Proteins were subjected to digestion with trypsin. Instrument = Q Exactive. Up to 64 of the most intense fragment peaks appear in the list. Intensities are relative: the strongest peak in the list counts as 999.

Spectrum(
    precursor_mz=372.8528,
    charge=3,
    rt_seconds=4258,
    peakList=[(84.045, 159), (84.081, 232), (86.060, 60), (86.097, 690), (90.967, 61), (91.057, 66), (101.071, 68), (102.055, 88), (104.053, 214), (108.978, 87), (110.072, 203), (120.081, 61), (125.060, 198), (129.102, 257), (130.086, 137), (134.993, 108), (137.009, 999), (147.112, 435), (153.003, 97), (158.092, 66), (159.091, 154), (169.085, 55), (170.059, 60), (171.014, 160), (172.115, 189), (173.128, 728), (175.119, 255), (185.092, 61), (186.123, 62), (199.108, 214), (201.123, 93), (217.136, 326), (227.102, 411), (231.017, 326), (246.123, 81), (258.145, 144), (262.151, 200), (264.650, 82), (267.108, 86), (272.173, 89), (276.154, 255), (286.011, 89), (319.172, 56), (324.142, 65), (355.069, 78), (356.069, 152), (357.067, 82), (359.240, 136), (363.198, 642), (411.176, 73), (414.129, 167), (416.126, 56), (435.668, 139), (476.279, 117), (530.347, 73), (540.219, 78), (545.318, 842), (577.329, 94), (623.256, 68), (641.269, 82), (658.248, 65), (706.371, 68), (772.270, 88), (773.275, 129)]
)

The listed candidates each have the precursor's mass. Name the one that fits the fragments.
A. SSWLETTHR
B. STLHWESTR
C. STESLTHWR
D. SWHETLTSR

(D)
Looking at matched b and y ions, we get 1 for A, 2 for B, 1 for C and 9 for D.

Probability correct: 99%
Ions assigned: 84.045 is imm E-18, 86.097 is imm L/I, 102.055 is imm E, 110.072 is imm H, 158.092 is y1-17, 159.091 is imm W, 175.119 is y1, 246.123 is a2, 262.151 is y2, 363.198 is y3, 411.176 is b3, 476.279 is y4, 540.219 is b4, 577.329 is y5, 623.256 is b5-18, 641.269 is b5, 706.371 is y6